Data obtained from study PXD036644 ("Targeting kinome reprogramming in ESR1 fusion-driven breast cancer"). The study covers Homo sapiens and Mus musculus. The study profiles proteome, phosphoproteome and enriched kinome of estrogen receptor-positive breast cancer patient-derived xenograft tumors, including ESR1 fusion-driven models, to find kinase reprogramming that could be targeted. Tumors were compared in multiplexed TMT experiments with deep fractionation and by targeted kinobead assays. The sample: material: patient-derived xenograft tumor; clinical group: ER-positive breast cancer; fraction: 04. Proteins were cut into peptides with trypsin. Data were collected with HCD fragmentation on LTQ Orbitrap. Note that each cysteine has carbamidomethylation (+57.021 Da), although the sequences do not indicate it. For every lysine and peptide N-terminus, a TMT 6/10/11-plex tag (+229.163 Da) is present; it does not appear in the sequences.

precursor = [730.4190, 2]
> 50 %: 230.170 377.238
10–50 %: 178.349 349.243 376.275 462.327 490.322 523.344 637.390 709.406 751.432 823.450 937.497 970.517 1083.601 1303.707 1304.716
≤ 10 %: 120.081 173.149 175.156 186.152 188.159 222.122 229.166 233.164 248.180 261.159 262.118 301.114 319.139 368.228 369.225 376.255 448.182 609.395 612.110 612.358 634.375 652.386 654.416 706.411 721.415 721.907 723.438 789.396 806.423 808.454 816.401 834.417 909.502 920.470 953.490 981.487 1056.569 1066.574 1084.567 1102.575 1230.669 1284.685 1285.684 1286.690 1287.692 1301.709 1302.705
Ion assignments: {"y1 +K": 376.275, "y2 +F": 523.344, "y3 +E": 652.386, "y4 +G": 709.406, "y5 +N": 823.450, "y6 +F": 970.517, "y7 +I": 1083.601, "b1 +F": 377.238, "b2 +I": 490.322, "b3 +F": 637.390, "b4 +N": 751.432, "b5 +G": 808.454, "b6 +E": 937.497, "b7 +F": 1084.567, "y3-18": 634.375, "y5-17": 806.423, "y6-17": 953.490, "b6-17": 920.470, "a1": 349.243, "a2": 462.327, "a3": 609.395, "a4": 723.438, "a6": 909.502, "a7": 1056.569, "prec-18^2": 721.415, "prec-17^2": 721.907, "IF-28 internal": 233.164, "IF internal": 261.159, "FN internal": 262.118, "NGE internal": 301.114, "FNG internal": 319.139, "FNGE internal": 448.182, "F immonium": 120.081, "tag ion": 230.170}
Hits:
1. FIFNGEFK: near certain
Modified residues: only the fixed ones
Calculated monoisotopic mass: 1458.8277 Da
Cleavages seen: 7 of 7
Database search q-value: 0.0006
Organism: Homo sapiens
Residues whose order the peaks leave open: none